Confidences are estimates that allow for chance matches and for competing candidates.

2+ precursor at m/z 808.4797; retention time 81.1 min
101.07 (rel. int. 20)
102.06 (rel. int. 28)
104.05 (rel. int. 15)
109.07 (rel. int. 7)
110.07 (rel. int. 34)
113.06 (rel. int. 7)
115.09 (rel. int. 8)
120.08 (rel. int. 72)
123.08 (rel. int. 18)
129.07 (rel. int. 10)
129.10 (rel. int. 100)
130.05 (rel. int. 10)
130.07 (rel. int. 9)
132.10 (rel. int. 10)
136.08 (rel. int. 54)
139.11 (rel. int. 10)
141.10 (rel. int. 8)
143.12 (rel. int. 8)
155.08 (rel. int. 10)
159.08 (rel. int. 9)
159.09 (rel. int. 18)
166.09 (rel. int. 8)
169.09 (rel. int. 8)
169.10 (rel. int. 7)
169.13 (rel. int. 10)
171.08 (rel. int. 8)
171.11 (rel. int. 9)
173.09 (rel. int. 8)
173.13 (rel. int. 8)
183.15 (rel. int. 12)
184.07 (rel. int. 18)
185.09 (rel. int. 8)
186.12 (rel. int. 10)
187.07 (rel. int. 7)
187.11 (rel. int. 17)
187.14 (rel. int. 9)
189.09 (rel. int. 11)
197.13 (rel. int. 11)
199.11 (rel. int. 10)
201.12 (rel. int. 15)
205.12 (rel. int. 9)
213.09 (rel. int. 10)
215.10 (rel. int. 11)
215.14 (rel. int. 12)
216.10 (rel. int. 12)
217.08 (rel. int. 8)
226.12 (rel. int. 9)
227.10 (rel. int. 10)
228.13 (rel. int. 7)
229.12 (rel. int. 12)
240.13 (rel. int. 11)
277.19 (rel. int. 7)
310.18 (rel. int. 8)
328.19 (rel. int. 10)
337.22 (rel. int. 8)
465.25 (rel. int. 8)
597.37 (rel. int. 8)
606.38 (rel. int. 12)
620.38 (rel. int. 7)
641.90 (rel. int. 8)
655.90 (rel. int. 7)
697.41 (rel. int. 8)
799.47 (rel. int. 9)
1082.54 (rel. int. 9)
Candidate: [+42.0106]-ATLLRSKLTNVATSV (probable)
Monoisotopic mass: 1614.9305 Da; Error: +8.9 ppm; Bonds covered: 6 of 14; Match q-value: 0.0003; Protein match: Vesicular inhibitory amino acid transporter (Slc32a1, O35633); Residues: 2-16; Species: Mus musculus; Precursor neutral mass: 1614.945 Da; Stretches of unproven order: A1-T2, L4-R5, S6-V11, S14-V15
Interpreted peaks:
- 187.11: a2
- 215.10: b2
- 328.19: b3
- 205.12: y2
- 799.47: precursor-H2O²⁺
- 310.18: b3-H2O
- 697.41: b13-H2O²⁺
- 597.37: b5
- 620.38: b11²⁺
- 655.90: b12²⁺

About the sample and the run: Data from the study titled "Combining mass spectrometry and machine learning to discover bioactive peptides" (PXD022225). Source organism: Mus musculus. The sample: material: brain; strain: C57BL/KS; genotype: Lepr db/+; health: lean control; time: age 15 weeks. Digestion: none; peptides measured without protease treatment. MS/MS fragmentation: HCD.